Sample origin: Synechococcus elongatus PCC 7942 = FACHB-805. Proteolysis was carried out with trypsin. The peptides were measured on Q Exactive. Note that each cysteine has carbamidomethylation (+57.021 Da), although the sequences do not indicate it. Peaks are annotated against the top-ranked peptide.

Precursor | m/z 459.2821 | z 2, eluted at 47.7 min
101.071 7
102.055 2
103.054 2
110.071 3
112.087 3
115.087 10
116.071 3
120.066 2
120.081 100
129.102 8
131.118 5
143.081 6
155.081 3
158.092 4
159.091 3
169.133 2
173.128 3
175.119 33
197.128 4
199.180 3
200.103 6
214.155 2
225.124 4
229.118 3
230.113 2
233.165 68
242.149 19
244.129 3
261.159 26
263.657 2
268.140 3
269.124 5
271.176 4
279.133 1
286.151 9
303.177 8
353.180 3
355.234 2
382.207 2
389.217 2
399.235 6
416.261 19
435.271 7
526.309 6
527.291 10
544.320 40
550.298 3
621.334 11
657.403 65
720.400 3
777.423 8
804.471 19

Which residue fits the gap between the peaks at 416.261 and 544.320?
The spacing of 128.059 matches glutamine (Q), whose residue mass is 128.059.

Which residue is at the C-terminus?
Arginine (R).

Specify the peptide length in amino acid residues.
Number of residues: 7.

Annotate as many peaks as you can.
| m/z | ion |
|---|---|
| 101.071 | Q immonium |
| 112.087 | R-NH3 immonium |
| 120.081 | F immonium |
| 158.092 | y1-NH3 |
| 175.119 | y1 |
| 214.155 | int. IQ-CO |
| 233.165 | a2 |
| 242.149 | int. IQ |
| 261.159 | b2 |
| 286.151 | y2-NH3 |
| 303.177 | y2 |
| 355.234 | int. IQL |
| 389.217 | int. FIQ |
| 399.235 | y3-NH3 |
| 416.261 | y3 |
| 526.309 | y4-H2O |
| 527.291 | y4-NH3 |
| 544.320 | y4 |
| 657.403 | y5 |
| 804.471 | y6 |

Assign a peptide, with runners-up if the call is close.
{"LFIQLQR": 0.99}

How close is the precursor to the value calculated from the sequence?
Referenced to the computed m/z of 459.2820, the error is +0.2 ppm.

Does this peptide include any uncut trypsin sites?
Zero missed sites.

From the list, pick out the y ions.
y1, y2, y3, y4, y5 and y6.